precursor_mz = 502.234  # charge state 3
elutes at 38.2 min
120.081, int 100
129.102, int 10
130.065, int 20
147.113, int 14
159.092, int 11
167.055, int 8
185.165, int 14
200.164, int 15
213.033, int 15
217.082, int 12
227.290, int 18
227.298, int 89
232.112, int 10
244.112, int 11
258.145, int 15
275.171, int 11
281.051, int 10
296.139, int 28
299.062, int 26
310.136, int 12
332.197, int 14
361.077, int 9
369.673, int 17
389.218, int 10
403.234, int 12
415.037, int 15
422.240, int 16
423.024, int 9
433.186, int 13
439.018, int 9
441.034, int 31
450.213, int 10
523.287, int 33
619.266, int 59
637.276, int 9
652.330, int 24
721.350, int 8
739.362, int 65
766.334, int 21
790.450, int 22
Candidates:
- M[Oxidation]REWFSETFQK - 0.99
Modified residues: oxidation on M1 | Theoretical neutral mass: 1503.6816 Da | Organism: Homo sapiens
Peak identities: 120.081: Imm-F | 129.102: y1-18 | 147.113: y1 | 159.092: Imm-W | 217.082: int(SE) | 258.145: y2-17 | 275.171: y2 | 310.136: b4^2+ | 422.240: y3 | 433.186: b3 | 523.287: y4 | 619.266: b4 | 652.330: y5 | 721.350: y6-18 | 739.362: y6 | 766.334: b5

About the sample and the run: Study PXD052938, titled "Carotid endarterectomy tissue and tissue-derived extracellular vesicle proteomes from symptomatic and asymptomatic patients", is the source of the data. In terms of species, the sample is from Homo sapiens. The peptides come from proteins digested with trypsin. These are HCD spectra acquired on Orbitrap Exploris 480.